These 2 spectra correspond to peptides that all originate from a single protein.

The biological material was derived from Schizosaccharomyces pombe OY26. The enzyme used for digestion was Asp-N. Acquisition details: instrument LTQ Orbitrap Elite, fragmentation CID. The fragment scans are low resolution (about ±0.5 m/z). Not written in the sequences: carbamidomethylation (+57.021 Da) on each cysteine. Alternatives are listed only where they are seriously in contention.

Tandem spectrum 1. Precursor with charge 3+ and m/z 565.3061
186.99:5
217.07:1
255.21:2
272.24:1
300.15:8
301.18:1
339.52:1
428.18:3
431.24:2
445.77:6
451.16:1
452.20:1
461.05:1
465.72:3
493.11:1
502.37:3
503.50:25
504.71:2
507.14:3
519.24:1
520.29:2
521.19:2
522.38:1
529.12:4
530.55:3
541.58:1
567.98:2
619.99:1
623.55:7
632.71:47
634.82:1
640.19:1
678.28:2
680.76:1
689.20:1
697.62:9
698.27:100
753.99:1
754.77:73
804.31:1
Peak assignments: 698.27 is y12^2+; 754.77 is y13^2+; 632.71 is y11^2+; 503.50 is y13^3+; 300.15 is b3; 623.55 is y11-18^2+; 445.77 is y8^2+; 186.99 is b2; 465.72 is y12^3+; 428.18 is y4; 502.37 is y9^2+; 431.24 is b4
Ranked matches:
#1 DALMEMIVLHLPSPK (firm)

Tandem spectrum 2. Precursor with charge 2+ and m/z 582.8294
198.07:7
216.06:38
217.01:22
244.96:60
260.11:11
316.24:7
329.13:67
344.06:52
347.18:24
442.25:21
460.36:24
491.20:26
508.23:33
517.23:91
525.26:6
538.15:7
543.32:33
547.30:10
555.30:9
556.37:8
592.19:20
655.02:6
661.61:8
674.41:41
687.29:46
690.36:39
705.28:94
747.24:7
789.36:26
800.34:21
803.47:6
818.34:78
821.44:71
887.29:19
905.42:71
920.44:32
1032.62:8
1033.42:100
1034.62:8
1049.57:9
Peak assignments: 1033.42 is b9; 705.28 is b6; 517.23 is b9^2+; 818.34 is b7; 905.42 is b8; 821.44 is y7; 244.96 is b2; 344.06 is b3; 687.29 is b6-18; 674.41 is y6; 920.44 is y8; 491.20 is b4; 347.18 is y3; 460.36 is y4; 442.25 is y4-18; 800.34 is b7-18; 592.19 is b5; 887.29 is b8-18; 260.11 is y2; 1049.57 is y9; 555.30 is y5-18; 1032.62 is y9-17; 1034.62 is b9 iso1; 316.24 is a3; 803.47 is y7-18; 525.26 is y9^2+
Ranked matches:
#1 DEVFTLLSKL (firm)

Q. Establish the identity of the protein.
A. Elongation factor 2 (eft201, O14460).

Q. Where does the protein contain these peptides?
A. DEVFTLLSKL (294-303), DALMEMIVLHLPSPK (332-346).

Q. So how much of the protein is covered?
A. They cover 25 of 842 residues (3%).